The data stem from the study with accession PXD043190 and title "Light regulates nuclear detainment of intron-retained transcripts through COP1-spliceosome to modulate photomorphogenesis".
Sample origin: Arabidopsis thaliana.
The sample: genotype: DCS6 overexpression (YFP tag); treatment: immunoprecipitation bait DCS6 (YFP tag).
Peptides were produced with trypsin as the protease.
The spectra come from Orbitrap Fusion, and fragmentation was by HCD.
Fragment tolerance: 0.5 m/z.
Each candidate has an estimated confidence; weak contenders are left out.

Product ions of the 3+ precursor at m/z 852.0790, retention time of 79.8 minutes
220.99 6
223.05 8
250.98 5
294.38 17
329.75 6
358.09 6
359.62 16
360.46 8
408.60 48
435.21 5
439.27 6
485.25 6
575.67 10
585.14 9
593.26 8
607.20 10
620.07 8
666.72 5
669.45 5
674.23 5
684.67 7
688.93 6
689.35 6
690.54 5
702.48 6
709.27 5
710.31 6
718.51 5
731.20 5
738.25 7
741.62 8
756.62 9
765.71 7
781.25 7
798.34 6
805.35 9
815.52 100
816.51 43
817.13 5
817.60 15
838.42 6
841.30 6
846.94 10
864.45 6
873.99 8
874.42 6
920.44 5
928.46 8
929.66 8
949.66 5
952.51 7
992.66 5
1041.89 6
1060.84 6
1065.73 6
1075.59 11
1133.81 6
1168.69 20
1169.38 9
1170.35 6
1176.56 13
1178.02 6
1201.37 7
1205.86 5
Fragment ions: 718.51 y6, 359.62 y6^2, 815.52 y7 +P, 408.60 y7^2, 928.46 y8 +L, 1075.59 y9 +F, 1176.56 y10 +T, 250.98 b2 +SY, 952.51 b8, 1168.69 b10 +TD, 585.14 b10^2, 223.05 a2, 816.51 y7 isotope
Leading candidate: SYFDSHSQTDPLTFLPPGFLER - high, 90%
PTMs: none; Calculated mass: 2553.2176 Da; Error: -1.0 ppm; Backbone bonds with an ion: 8 of 21; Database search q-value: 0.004; Precursor neutral mass: 2553.215 Da; Termini: one end was not made by the enzyme